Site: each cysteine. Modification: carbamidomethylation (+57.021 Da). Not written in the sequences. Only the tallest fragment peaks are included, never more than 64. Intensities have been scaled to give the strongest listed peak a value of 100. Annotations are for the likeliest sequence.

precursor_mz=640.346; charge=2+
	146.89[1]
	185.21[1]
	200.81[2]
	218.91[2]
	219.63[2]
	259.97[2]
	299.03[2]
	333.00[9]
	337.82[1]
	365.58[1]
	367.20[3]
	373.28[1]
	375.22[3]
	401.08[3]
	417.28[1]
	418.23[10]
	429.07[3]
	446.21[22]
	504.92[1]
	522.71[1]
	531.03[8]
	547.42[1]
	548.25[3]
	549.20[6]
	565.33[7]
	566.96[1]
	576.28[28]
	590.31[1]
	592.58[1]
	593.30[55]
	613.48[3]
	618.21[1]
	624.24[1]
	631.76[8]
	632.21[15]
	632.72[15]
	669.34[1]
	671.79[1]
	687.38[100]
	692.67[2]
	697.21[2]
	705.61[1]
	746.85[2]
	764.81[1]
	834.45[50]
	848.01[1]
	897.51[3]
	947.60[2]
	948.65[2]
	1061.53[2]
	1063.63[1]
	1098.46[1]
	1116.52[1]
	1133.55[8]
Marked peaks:
b3 333.00
y3 373.28
a4 418.23
b4-17 429.07
b4 446.21
a5 565.33
b5-17 576.28
b5 593.30
prec-17(2+) 632.21
y6 687.38
y7 834.45
y8 947.60
y8+i 948.65
b10 1133.55
Interpretation: FANLFPGCLIK - very strong, 99%
Molecular formula: C61H94N14O14S
Monoisotopic mass: 1278.6795 Da
Matched intensity: 77%
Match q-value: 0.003
Protein match: 6-oxocyclohex-1-ene-1-carbonyl-CoA hydratase (oah, K0NCL4)
Taxon: Desulfobacula toluolica

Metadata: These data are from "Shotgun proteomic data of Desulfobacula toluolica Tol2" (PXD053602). Taxonomy: Desulfobacula toluolica Tol2. Cell pellets lysed in urea/thiourea buffer, reduced, alkylated, trypsin digested in solution; 1 µg peptides separated by nanoLC (25 cm C18, 240-min gradient) and analysed on an amaZon speed ETD ion trap, positive mode, top-20 MS/MS. Sample conditions: strain: Tol2; material: cells. The proteins had been digested by trypsin. Source instrument: Bruker Daltonics amaZon series. Fragments were measured at unit resolution, so match them within 0.5 m/z.